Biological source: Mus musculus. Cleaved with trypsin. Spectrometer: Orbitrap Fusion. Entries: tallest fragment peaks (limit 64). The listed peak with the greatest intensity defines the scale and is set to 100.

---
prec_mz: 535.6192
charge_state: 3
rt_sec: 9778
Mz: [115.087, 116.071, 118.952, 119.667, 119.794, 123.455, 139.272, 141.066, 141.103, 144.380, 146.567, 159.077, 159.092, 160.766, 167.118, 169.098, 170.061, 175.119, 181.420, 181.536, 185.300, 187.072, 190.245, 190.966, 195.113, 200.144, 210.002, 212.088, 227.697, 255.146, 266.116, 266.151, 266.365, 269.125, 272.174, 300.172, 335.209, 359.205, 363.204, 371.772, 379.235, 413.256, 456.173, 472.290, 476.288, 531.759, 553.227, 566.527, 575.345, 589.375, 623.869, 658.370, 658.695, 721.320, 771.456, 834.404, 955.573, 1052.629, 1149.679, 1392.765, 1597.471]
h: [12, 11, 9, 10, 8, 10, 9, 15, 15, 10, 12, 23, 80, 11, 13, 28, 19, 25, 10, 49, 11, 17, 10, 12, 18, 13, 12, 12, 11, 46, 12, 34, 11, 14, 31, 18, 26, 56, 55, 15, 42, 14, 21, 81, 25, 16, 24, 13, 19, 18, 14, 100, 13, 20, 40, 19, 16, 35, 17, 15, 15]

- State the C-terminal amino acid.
  Arginine, i.e. R.

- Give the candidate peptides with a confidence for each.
  ADGDPPPAILWLSPR (99%)

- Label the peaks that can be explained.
  141.103 int PA-CO; 159.077 a2; 159.092 W immonium; 167.118 int PP-CO; 169.098 int PA; 175.119 y1; 187.072 b2; 195.113 int PP; 255.146 y2-NH3; 266.151 int PPA; 272.174 y2; 300.172 int LW; 359.205 y3; 363.204 int PPPA; 379.235 int PPAI; 413.256 int ILW; 456.173 b5; 472.290 y4; 476.288 int PPPAI; 553.227 b6; 575.345 y10++; 589.375 int PPPAIL; 623.869 y11++; 658.370 y5; 721.320 b8; 771.456 y6; 834.404 b9; 955.573 y8; 1052.629 y9; 1149.679 y10

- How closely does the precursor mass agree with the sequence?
  The mass error is 0.0 ppm, as the calculated m/z is 535.6192.

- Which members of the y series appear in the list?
  y1, y2, y3, y4, y5, y6, y8, y9, y10 and y11.

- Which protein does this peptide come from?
  Leucine-rich repeat and immunoglobulin-like domain-containing nogo receptor-interacting protein 1 (Lingo1, Q9D1T0), residues 442 to 456.